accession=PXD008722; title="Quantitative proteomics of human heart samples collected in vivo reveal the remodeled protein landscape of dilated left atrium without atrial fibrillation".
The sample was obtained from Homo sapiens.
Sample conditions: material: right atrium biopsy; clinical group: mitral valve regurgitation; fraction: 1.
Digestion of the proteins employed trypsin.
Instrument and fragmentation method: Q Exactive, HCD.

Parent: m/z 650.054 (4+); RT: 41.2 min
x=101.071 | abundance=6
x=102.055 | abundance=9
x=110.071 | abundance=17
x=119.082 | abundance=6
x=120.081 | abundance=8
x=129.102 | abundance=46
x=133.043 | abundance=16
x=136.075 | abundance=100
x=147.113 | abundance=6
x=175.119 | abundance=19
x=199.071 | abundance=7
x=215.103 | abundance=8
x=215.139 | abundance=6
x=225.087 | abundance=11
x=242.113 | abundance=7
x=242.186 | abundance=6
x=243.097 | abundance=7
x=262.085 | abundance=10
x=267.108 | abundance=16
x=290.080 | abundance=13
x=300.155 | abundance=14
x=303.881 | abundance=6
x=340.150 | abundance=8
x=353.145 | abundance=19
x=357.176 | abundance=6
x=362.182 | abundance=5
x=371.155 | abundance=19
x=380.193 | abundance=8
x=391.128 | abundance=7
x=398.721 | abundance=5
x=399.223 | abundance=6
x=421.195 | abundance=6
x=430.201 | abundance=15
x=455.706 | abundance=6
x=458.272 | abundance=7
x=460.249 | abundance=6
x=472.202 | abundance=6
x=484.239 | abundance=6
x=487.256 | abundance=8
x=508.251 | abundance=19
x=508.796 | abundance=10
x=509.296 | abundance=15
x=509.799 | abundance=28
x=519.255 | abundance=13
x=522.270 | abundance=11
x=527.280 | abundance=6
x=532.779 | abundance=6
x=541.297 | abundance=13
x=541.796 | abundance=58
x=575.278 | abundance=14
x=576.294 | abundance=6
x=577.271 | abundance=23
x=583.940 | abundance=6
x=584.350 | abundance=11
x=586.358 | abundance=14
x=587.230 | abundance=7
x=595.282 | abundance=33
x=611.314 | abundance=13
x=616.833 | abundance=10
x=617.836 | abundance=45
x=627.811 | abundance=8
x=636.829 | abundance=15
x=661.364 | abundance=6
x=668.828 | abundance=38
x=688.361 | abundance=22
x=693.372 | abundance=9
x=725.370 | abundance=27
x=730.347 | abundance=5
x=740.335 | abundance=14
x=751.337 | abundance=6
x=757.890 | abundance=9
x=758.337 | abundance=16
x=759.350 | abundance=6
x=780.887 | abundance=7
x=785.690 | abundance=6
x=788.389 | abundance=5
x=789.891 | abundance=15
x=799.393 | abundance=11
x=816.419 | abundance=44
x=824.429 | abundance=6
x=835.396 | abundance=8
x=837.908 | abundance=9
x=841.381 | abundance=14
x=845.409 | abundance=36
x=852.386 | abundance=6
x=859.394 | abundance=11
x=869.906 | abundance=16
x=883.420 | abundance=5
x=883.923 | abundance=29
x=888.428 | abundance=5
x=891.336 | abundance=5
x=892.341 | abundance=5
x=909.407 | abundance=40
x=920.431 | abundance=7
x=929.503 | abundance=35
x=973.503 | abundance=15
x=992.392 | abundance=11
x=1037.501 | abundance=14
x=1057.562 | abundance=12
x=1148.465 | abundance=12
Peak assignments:
- 175.119: y1
- 522.270: y4
- 751.337: y6
- 852.386: y7
- 909.407: y8
- 1037.501: y9
- 519.255: y9++
- 611.314: y11++
- 668.828: y12++
- 725.370: y13++
- 789.891: y14++
- 869.906: y15++
- 920.431: y16++
- 267.108: b2
- 380.193: b3
- 508.251: b4
- 595.282: b5
- 859.394: b7
- 430.201: b7++
- 1148.465: b9
- 759.350: b20+++
- 458.272: y4-CH4SO
- 788.389: y7-CH4SO
- 845.409: y8-CH4SO
- 973.503: y9-CH4SO
- 487.256: y9-CH4SO++
- 636.829: y12-CH4SO++
- 693.372: y13-CH4SO++
- 757.890: y14-CH4SO++
- 780.887: y14-H2O++
- 837.908: y15-CH4SO++
- 888.428: y16-CH4SO++
- 362.182: b3-H2O
- 577.271: b5-H2O
- 740.335: b6-H2O
- 841.381: b7-H2O
- 421.195: b7-H2O++
- 300.155: int. IDA
- 391.128: int. TC[Carbamidomethyl]E
- 101.071: imm Q
- 102.055: imm E
- 110.071: imm H
- 133.043: imm C(cam)
- 136.075: imm Y
Best hit: HQ[Deamidated]IQSYTC[Carbamidomethyl]EIDALKGTNDSLM[Oxidation]R
Match confidence: 0.98
Other contenders: none close
PTMs: deamidation on Q2, carbamidomethylation on C8 and oxidation on M21
Chemical formula: C107H173N31O40S2
Monoisotopic mass: 2596.1898 Da
Backbone bonds with an ion: 17 of 21
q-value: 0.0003
Protein: Desmin (DES, P17661)
Taxon: Homo sapiens
Precursor neutral mass: 2596.187 Da
Order not fixed by the main ion series: H1-Q2, A12-L13, N17-D18, S19-L20